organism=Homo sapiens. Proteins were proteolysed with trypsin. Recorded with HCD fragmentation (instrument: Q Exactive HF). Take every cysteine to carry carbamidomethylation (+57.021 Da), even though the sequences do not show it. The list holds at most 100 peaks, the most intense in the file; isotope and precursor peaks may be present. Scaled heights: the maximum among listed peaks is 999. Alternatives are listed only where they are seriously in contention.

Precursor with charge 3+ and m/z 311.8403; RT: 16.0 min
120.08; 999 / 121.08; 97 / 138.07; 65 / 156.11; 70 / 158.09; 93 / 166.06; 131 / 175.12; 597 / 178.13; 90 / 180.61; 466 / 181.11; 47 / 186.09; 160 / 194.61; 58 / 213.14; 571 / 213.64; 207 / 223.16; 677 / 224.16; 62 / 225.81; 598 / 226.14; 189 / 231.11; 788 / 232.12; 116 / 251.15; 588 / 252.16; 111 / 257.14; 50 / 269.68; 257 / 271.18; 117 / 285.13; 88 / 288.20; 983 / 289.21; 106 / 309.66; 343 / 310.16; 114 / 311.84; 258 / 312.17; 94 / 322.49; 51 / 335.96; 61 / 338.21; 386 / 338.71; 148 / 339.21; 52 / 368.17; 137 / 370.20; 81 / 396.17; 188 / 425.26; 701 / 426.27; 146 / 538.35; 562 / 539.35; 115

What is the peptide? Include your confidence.
(pyro)-QHFLHLR [probable, 90%]; or (pyro)-QFHLHLR [unlikely, 10%]

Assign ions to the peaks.
175.12	y1
288.20	y2
425.26	y3
213.14	y3++
538.35	y4
269.68	y4++
396.17	b3
158.09	y1-NH3
271.18	y2-NH3
368.17	a3
311.84	prec+++
223.16	internal-LH-CO
251.15	internal-LH
257.14	internal-HF-CO
285.13	internal-HF
120.08	imm(F)
121.08	imm(F) isotope
213.64	y3++ isotope
224.16	internal-LH-CO isotope
252.16	internal-LH isotope
289.21	y2 isotope
312.17	prec+++ isotope
426.27	y3 isotope
539.35	y4 isotope

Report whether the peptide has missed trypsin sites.
None present.